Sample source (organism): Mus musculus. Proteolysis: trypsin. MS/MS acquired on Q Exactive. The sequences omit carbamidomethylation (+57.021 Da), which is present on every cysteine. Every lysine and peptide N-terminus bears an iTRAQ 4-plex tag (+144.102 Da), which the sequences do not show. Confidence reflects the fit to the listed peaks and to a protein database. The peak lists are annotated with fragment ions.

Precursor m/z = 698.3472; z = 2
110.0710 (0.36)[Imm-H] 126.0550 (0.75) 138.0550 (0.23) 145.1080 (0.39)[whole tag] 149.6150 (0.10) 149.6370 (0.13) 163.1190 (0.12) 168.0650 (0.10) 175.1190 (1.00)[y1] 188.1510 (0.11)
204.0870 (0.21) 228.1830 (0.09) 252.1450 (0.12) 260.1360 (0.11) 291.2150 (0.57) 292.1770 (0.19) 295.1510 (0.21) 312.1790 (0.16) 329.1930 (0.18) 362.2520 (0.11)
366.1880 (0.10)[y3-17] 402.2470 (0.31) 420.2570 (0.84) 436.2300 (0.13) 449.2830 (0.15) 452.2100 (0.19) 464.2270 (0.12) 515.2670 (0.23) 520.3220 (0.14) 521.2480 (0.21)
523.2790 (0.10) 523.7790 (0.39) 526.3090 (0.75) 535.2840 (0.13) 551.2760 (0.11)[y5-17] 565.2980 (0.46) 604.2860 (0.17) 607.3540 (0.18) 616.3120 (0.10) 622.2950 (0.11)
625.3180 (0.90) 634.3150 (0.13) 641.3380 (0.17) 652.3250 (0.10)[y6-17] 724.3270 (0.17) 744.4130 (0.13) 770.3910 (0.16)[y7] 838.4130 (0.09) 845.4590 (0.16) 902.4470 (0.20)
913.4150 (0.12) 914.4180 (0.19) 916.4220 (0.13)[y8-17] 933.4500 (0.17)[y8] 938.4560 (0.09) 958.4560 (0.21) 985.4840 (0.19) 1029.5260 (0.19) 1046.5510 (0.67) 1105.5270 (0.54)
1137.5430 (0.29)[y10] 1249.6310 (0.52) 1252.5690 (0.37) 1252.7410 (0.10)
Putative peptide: NGFYTTNAHAR, highly likely; alternatively NGFYTTNAAHR, less likely
Precursor error: -1.0 ppm
Share of listed intensity explained: 17%
Cleavages seen: 4 of 10
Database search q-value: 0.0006
Source protein: N-acetylgalactosamine-6-sulfatase (Galns, Q571E4)
Organism: Mus musculus
Stretches of unproven order: G2-F3, T5-A10